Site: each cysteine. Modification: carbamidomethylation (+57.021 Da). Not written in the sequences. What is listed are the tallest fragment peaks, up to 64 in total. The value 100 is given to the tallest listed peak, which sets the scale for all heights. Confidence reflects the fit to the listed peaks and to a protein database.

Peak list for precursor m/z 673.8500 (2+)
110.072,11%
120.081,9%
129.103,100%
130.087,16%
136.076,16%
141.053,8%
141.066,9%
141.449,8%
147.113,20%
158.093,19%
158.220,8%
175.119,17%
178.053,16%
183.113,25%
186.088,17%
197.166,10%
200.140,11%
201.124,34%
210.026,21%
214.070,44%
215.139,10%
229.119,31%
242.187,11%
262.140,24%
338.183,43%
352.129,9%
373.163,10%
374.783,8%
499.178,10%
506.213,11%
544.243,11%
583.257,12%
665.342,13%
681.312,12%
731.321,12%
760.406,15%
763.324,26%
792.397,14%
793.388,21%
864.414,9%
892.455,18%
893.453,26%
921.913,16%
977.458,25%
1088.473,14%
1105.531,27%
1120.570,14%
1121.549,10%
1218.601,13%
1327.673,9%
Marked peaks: 147.113: y1 | 262.140: y2 | 506.213: y4 | 763.324: y6 | 977.458: y8 | 1105.531: y9 | 1218.601: y10 | 242.187: b2 | 129.103: y1-H2O | 130.087: y1-NH3 | 373.163: y6-H2O^2 | 665.342: precursor-NH3^2
Putative peptide: KLQTIWADEDK
Match probability: 0.99
Chemical formula: C60H95N15O20 | Calculated monoisotopic mass: 1345.6878 Da | Precursor error: -1.7 ppm | Share of listed intensity explained: 33% | Backbone bonds with an ion: 7 of 10 | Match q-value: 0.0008 | Observed mass: 1345.685 Da

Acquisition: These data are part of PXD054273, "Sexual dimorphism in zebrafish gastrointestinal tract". organism=Danio rerio. Experimental condition: material: gastrointestinal tract. Protease for the digest: trypsin. For these measurements the instrument was Q Exactive HF and fragmentation was done by HCD.